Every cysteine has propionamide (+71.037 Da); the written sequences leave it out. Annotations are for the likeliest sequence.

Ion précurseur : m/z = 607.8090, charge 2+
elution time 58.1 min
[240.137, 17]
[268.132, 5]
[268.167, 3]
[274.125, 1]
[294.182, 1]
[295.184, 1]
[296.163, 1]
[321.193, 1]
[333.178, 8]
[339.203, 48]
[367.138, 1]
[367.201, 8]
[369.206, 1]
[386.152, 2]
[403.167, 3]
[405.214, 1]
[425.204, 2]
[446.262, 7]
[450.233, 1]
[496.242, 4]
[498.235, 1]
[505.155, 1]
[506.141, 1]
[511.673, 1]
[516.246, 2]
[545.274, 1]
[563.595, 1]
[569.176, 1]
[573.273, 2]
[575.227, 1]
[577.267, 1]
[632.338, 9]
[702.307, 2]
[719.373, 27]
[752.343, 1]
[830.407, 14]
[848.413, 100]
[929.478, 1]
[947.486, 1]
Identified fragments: y3 333.18, y4 446.26, y5 632.34, y6 719.37, y7 848.41, y8 947.49, b3 268.13, b4 367.20, b5 496.24, y7-H2O 830.41, y8-H2O 929.48, a3 240.14, a4 339.20, D[Dehydrated]VV internal 296.16, D[Dehydrated]VVE internal 425.20, ESWI internal 516.25
Sequence: AD[Dehydrated]VVESWIGEK, probability 85%; something unlisted, probability 15%
Modified residues: dehydration on D2 | Error: +4.6 ppm | Matched intensity: 88% | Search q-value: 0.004 | Protein match: Spectrin alpha chain, non-erythrocytic 1 (SPTAN1, Q13813) | Protein positions: 1985-1995 | Precursor neutral mass: 1213.603 Da | Order not fixed by the main ion series: A1-V3, G9-K11

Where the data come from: The sample originates from Homo sapiens. The proteins were cleaved with trypsin. Data were collected on timsTOF Pro.